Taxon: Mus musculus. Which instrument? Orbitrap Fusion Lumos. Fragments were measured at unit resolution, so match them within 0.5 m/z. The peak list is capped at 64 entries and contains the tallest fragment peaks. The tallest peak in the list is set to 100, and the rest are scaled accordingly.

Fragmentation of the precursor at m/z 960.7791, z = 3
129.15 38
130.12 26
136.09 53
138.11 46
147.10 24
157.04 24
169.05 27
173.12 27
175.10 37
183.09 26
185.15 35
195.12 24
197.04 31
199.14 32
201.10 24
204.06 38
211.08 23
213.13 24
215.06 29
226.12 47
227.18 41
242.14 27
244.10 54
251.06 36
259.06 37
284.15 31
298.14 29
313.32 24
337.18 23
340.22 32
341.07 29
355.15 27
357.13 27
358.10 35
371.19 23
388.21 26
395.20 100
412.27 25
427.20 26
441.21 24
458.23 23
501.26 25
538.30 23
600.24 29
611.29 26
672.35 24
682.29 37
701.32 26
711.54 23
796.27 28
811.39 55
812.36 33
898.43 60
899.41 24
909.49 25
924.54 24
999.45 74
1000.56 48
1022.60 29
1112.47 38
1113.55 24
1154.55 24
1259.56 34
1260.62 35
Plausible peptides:
- KLS[Phospho]EEEILENQDLFLTSEATDYGR - 99%
Formula: C121H191N30O49P
Error: +1.4 ppm
Share of listed intensity explained: 41%
Species: Mus musculus
Residues the ladder does not order: K1-L2, S3-E4, E9-L13, T20-D21, Y22-G23
Marked peaks: 395.20 [y3]; 999.45 [y9]; 898.43 [y8]; 811.39 [y7]; 136.09 [immonium Y]; 1000.56 [y9+i]; 1112.47 [y10]; 175.10 [y1]; 682.29 [y6]; 1259.56 [y11]; 812.36 [y7+i]; 215.06 [y2-NH3]; 1022.60 [b8]; 796.27 [b6]; 242.14 [b2]; 611.29 [y5]; 909.49 [b7]; 899.41 [y8+i]; 157.04 [y1-H2O]; 924.54 [b8-H3PO4]; 1113.55 [y10+i]; 538.30 [b4]